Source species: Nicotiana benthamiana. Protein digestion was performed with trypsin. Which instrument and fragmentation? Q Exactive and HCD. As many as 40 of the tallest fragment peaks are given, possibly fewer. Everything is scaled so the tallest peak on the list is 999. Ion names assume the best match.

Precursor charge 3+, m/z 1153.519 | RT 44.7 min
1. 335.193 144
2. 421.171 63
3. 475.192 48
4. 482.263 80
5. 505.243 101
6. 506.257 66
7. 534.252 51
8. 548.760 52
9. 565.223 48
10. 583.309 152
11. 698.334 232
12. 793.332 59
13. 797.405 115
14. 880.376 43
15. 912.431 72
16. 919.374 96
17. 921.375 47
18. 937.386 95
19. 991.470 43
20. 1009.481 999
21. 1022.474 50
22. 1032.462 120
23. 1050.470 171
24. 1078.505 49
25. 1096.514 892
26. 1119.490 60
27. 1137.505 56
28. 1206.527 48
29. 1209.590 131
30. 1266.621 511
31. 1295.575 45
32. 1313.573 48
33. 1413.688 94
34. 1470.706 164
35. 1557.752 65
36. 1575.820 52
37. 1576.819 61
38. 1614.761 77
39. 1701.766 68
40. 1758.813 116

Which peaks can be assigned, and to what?
y3 at 335.193, y4 at 482.263, y5 at 583.309, y6 at 698.334, y7 at 797.405, y8 at 912.431, y9 at 1009.481, y9^2 at 505.243, y10 at 1096.514, y10^2 at 548.760, y11 at 1209.590, y12 at 1266.621, y13 at 1413.688, y14 at 1470.706, y15 at 1557.752, y16 at 1614.761, y18 at 1758.813, b5 at 534.252, b8 at 793.332, b9 at 880.376, b10 at 937.386, b11 at 1050.470, b12 at 1137.505, y9-H2O at 991.470, y10-H2O at 1078.505, b10-H2O at 919.374, b11-H2O at 1032.462, b12-H2O at 1119.490, b13-H2O at 1206.527, a5 at 506.257, a11 at 1022.474, internal DTGF at 421.171

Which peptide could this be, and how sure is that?
1) IDTGFGSDSGISSGGTGGFGSGSGFGLSPDVDTFSTK (prob. 0.99)

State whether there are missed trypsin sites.
No site was missed.

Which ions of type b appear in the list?
b5, b8, b9, b10, b11 and b12.

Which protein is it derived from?
Coatomer subunit delta (LOC104231067, A0A1U7WQT8, Nicotiana sylvestris), residues 192 to 228; number of other genes with the same peptide: 1.